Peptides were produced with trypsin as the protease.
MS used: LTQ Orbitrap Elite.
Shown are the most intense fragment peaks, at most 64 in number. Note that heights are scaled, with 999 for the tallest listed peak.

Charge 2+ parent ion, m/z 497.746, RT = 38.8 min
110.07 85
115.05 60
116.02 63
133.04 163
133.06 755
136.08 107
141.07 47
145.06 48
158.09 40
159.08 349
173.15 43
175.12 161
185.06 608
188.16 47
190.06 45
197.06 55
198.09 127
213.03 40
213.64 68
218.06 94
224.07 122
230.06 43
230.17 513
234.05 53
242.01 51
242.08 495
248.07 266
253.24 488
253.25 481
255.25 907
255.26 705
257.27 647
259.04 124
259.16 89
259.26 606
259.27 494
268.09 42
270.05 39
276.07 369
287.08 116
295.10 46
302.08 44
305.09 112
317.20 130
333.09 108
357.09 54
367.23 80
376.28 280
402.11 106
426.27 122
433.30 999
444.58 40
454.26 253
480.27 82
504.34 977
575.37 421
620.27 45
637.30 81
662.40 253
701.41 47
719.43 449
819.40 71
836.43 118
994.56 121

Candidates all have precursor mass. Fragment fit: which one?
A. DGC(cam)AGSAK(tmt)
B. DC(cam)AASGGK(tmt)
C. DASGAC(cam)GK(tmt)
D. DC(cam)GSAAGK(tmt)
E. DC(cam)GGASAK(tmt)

Pick D, DC(cam)GSAAGK(tmt). Counting the matched b and y ions gives 3 for A, 4 for B, 2 for C, 8 for D and 5 for E.

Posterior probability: 99%
Fragment assignments:
* 133.04 = imm. C(cam)
* 230.17 = tag ion
* 248.07 = a2
* 276.07 = b2
* 305.09 = a3
* 333.09 = b3
* 376.28 = y1
* 402.11 = b4-H2O
* 433.30 = y2
* 504.34 = y3
* 575.37 = y4
* 662.40 = y5
* 701.41 = y6-H2O
* 719.43 = y6